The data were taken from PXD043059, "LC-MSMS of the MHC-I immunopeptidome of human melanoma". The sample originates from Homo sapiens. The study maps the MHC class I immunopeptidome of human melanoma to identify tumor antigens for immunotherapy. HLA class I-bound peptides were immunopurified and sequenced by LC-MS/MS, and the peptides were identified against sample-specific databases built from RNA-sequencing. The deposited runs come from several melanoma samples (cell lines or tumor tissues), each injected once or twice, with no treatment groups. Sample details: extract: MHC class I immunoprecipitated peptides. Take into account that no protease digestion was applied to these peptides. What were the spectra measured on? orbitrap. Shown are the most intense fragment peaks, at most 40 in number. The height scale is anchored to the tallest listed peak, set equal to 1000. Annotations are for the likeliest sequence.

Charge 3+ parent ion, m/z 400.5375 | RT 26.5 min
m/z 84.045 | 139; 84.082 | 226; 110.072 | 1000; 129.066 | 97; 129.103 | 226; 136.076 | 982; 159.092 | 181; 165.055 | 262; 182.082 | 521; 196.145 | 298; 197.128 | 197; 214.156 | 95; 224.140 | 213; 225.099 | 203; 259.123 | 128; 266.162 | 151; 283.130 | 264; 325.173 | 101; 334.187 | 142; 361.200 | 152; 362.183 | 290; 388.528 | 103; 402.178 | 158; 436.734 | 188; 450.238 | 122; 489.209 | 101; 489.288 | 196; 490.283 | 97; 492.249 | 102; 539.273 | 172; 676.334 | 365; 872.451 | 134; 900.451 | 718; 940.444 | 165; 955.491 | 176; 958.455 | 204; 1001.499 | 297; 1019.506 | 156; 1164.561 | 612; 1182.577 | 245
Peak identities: {"182.082": "y1+ +Y", "283.130": "y2+ +T", "958.455": "y7+", "402.178": "y3-H2O+", "489.209": "y4-H2O+", "940.444": "y7-H2O+", "224.140": "b2-H2O+", "361.200": "b3-H2O+", "362.183": "b3-NH3+", "489.288": "b4-H2O+", "490.283": "b4-NH3+", "900.451": "b7-NH3+", "450.238": "b7-H2O++", "1001.499": "b8-NH3+", "214.156": "a2+", "225.099": "internal-SH", "266.162": "internal-HK", "539.273": "internal-HKWS", "84.045": "imm. Q-NH3", "84.082": "imm. K-NH3", "110.072": "imm. H", "136.076": "imm. Y", "159.092": "imm. W"}
Top hit: QIHKWSHTY
Estimated probability: 0.90
Alternative assignments: none
PTMs: none; Theoretical neutral mass: 1198.5883 Da; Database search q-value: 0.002; Protein's organism: Homo sapiens; Observed mass: 1198.591 Da